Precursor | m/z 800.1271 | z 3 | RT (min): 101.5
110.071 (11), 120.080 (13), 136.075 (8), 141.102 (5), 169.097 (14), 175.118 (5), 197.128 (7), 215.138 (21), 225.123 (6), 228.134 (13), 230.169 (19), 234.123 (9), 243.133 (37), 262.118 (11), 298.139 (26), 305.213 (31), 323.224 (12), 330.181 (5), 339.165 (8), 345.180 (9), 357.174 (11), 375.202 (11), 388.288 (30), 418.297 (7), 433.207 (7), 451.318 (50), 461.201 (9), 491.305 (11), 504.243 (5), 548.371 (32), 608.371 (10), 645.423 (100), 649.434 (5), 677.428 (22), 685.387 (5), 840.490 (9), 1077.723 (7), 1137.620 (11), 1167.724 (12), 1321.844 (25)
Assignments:
y1 +K[+304.2071]	451.318
y2 +P	548.371
y3 +P	645.423
y4 +K[+304.2071]	1077.723
y6 +PF	1321.844
b2 +IE	243.133
b2-H2O	225.123
a2	215.138
internal PA-CO	141.102
internal PA	169.097
internal IN	228.134
internal NF-CO	234.123
internal NF	262.118
internal PAE	298.139
internal EIN-H2O	339.165
internal EIN	357.174
internal INF	375.202
internal PAEY	461.201
internal EINF	504.243
internal PFK[+304.2071]	677.428
internal YPFK[+304.2071]	840.490
imm(F)	120.080
imm(Y)	136.075
tag ion	305.213
What it could be: {"IEINFPAEYPFK[+304.2071]PPK[+304.2071]": "very likely"}
Modified residues: a TMTpro tag on K12 and a TMTpro tag on K15 | Molecular formula: C104[13C]14H178N20[15N]4O28 | Mass error: +0.1 ppm | Bonds covered: 6 of 14 | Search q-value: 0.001 | Neutral mass: 2397.359 Da

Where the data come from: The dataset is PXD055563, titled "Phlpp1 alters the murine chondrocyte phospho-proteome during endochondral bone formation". In terms of species, the sample is from Mus musculus. Recorded for this sample: material: chondrocytes; extract: total protein (unenriched); fraction: 11. Enzymatic digestion was performed using trypsin. For these measurements the instrument was Orbitrap Fusion Lumos.